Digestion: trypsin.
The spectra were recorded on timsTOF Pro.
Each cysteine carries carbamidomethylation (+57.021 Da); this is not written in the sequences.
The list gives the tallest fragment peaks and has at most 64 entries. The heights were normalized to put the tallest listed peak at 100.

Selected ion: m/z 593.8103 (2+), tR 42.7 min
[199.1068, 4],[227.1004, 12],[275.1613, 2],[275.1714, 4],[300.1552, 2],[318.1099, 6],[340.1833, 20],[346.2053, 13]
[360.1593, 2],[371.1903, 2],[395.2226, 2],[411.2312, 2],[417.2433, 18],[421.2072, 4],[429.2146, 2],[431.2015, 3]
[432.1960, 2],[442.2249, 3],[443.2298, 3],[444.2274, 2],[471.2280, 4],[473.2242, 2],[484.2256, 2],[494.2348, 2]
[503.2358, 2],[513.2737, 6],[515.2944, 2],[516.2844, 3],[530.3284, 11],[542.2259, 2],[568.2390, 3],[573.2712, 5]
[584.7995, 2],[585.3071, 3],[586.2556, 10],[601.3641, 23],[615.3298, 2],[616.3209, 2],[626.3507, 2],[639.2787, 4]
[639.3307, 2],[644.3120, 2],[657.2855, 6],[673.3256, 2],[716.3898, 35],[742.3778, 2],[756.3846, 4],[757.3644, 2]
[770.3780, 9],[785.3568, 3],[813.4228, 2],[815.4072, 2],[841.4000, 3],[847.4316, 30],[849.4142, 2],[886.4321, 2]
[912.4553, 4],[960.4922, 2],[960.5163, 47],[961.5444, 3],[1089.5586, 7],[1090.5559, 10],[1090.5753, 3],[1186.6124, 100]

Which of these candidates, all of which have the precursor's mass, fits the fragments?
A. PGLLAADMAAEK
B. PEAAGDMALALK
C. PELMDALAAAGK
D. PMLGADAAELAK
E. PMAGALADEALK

C, peptide PELMDALAAAGK. Match counts for b and y ions: 1 for A, 3 for B, 17 for C, 1 for D and 1 for E.

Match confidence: high, 99%
Interpreted peaks:
199.1068,a_2
227.1004,b_2
275.1714,y_3
300.1552,int DAL
318.1099,int MDA
340.1833,b_3
346.2053,y_4
360.1593,int LMD
371.1903,int DALA
417.2433,y_5
443.2298,a_4
471.2280,b_4
530.3284,y_6
568.2390,b_5-H2O
584.7995,precursor-H2O++
585.3071,precursor-NH3++
586.2556,b_5
601.3641,y_7
639.2787,b_6-H2O
657.2855,b_6
716.3898,y_8
742.3778,a_7
770.3780,b_7
841.4000,b_8
847.4316,y_9
912.4553,b_9
960.5163,y_10
1089.5586,y_11
1186.6124,precursor